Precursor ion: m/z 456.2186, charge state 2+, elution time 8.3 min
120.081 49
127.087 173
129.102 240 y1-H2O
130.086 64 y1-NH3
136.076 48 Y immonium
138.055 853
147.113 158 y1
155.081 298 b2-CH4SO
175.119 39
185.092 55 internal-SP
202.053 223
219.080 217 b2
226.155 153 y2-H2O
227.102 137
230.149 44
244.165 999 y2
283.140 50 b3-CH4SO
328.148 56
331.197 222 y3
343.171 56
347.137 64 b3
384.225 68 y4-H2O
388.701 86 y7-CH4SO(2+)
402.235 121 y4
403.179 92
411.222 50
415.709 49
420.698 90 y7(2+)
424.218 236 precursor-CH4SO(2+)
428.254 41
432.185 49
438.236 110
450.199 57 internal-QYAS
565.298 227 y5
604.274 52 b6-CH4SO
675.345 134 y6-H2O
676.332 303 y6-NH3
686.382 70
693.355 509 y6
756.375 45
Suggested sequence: AM(ox)QYASPK
Confidence: 99%
Not ruled out: none in contention
Modifications: oxidation on M2
Theoretical neutral mass: 910.4219 Da
Precursor error: +0.9 ppm
Matched intensity: 68%
Bond coverage: 7 of 7
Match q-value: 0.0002
Precursor neutral mass: 910.423 Da
Order not fixed by the main ion series: none

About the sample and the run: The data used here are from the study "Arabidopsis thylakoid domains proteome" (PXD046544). Sampled organism(s): Arabidopsis thaliana. Recorded for this sample: strain: Col-0; genotype: wild type; material: thylakoid stroma lamellae fraction. For digestion, trypsin was used. Recorded with HCD fragmentation (instrument: Q Exactive).